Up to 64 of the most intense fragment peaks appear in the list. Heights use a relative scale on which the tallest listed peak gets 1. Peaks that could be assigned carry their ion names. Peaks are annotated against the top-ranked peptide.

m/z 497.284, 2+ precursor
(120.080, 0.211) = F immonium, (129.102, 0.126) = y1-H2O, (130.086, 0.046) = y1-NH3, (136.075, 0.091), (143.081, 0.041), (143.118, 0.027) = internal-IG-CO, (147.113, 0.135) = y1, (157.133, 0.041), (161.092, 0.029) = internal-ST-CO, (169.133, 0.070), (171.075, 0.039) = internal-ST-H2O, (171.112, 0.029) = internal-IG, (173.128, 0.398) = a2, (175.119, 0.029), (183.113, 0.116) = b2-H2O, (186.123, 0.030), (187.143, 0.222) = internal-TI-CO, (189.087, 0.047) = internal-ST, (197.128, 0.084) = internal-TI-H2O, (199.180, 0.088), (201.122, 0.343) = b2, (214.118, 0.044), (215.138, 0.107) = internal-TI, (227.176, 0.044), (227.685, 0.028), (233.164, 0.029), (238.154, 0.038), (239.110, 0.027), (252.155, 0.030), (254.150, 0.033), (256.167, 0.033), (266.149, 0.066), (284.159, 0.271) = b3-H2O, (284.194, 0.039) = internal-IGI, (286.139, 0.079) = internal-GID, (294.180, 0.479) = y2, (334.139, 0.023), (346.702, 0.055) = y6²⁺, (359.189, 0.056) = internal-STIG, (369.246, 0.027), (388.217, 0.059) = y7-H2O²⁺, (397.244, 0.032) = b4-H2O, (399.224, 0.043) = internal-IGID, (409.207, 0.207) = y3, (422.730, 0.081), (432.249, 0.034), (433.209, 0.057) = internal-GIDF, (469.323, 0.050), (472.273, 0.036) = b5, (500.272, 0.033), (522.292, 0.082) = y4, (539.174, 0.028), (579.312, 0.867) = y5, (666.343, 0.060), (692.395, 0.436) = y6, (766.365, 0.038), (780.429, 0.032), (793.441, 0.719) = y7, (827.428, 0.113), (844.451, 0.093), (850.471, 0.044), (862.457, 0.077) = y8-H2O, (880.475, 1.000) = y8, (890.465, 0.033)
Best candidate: ISTIGIDFK
Probability: 99%
Mods: none | Calculated monoisotopic mass: 992.5542 Da | Intensity explained: 82% | Precursor neutral mass: 992.553 Da | Specificity: one end was not made by the enzyme | Order not fixed by the main ion series: none

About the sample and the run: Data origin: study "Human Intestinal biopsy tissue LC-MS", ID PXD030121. The biological source of the sample is Homo sapiens. Recorded for this sample: material: colon biopsy tissue; clinical group: severe ulcerative colitis; treatment: none (no infliximab history). Digestion enzyme: trypsin. Note that the data were acquired on Orbitrap Exploris 480 with HCD fragmentation.